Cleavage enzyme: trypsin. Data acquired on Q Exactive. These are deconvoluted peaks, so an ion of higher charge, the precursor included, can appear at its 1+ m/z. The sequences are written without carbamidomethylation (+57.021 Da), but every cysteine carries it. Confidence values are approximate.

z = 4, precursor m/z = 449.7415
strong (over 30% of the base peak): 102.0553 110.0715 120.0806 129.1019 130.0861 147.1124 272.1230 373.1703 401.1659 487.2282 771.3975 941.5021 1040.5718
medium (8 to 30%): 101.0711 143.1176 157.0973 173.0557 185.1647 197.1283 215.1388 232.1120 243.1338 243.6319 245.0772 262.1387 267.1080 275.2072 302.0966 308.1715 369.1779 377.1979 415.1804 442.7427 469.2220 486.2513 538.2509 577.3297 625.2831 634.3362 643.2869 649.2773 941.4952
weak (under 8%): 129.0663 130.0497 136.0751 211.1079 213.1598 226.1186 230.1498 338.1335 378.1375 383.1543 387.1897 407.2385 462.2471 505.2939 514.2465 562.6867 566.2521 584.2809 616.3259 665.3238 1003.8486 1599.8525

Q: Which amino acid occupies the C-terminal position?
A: Lysine (K).

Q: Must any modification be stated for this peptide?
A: No, none.

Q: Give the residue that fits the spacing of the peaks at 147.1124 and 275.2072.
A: For a gap of 128.0948, the match is lysine (K), with residue mass 128.0950.

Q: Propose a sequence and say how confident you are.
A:
1. VGDEIEIVGIHEETKK (high, 99%)

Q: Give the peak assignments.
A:
y1+	147.1124
y2+	275.2072
y4+	505.2939
y5+	634.3362
y6+	771.3975
y7++	442.7427
y8+	941.5021
y9+	1040.5718
y10++	577.3297
b2+	157.0973
b3+	272.1230
b4+	401.1659
b5+	514.2465
b6+	643.2869
y1-NH3+	130.0861
y5-H2O+	616.3259
y6-H2O++	377.1979
y8-H2O++	462.2471
b4-H2O+	383.1543
b6-H2O+	625.2831
a2+	129.1019
a4+	373.1703
a5+	486.2513
internal-GD	173.0557
internal-IV-CO	185.1647
internal-IV	213.1598
internal-EI-CO	215.1388
internal-TK	230.1498
internal-EI	243.1338
internal-DE	245.0772
internal-HE	267.1080
internal-GDE	302.0966
internal-GIH	308.1715
internal-VGIH	407.2385
internal-GDEI	415.1804
Imm-E	102.0553
Imm-H	110.0715

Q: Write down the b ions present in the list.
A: b2, b3, b4, b5 and b6.

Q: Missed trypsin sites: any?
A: After K15; 1 in total.

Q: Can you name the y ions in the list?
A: y1, y2, y4, y5, y6, y7, y8, y9 and y10.